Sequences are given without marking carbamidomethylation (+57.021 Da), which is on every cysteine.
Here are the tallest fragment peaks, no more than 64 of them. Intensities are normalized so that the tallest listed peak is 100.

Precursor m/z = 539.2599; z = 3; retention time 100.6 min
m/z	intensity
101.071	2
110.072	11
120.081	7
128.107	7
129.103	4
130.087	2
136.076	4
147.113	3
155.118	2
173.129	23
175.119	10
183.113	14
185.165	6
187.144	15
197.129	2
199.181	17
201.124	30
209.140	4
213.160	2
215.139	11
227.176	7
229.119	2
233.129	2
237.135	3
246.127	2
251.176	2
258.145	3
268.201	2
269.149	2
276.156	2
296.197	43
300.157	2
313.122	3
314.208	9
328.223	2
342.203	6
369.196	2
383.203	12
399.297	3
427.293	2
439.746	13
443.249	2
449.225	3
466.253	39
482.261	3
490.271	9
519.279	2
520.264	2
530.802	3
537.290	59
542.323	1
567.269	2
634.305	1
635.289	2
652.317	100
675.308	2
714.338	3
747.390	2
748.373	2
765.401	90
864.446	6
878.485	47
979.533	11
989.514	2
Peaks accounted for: 101.07 is Imm-Q, 110.07 is Imm-H, 120.08 is Imm-F, 129.10 is y1-H2O+, 130.09 is y1-NH3+, 147.11 is y1+, 209.14 is a2+, 237.14 is b2+, 258.15 is y2-H2O+, 276.16 is y2+, 567.27 is b5+, 675.31 is y5+, 714.34 is b6+
Match: HVCLGFVQHFDEK
Reliability: 90%
Calculated monoisotopic mass: 1614.7613 Da; Explained intensity: 7%; Species: Gallus gallus; Order not fixed by the main ion series: H1-V2, C3-G5, V7-Q8, H9-D11

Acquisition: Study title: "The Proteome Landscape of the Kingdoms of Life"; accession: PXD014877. Experimental condition: organism: Gallus gallus; fraction: high-pH fraction 7. The digesting enzyme was trypsin. These are HCD spectra acquired on Q Exactive.